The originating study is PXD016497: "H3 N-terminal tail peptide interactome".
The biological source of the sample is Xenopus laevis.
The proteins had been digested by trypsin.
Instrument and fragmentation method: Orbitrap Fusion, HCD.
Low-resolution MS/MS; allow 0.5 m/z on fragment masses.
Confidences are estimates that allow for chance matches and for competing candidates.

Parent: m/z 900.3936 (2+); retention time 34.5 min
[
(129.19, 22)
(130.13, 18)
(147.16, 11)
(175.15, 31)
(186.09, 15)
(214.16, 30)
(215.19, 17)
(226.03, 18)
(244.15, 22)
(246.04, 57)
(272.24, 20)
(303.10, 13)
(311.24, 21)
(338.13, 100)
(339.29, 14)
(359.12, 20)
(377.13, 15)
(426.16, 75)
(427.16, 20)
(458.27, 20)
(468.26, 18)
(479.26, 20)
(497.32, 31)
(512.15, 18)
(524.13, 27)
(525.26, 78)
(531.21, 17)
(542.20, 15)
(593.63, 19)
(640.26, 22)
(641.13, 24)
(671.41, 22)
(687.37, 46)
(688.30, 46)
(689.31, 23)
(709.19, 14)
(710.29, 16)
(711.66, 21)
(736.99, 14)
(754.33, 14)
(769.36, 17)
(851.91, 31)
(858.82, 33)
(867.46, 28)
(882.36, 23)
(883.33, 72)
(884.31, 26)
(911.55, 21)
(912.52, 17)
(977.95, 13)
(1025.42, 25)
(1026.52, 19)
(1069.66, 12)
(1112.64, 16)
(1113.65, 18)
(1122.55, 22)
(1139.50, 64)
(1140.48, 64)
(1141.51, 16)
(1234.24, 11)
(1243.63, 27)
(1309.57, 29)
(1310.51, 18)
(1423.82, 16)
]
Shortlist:
1) MNMNGINNSNGTVDYR: very strong, 99%
Modified residues: none | Error: -0.0 ppm | Share of listed intensity explained: 24% | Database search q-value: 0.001 | Measured neutral mass: 1798.773 Da | Stretches of unproven order: M1-N2, G5-I6, N8-N10, G11-D14
Fragment ions: y1 (175.15); y2 (338.13); y6 (710.29); y9 (1025.42); y10 (1139.50); y12 (1309.57); b2 (246.04); b3 (377.13); b3-18 (359.12); b5-17 (531.21); y9+i (1026.52); y12+i (1310.51)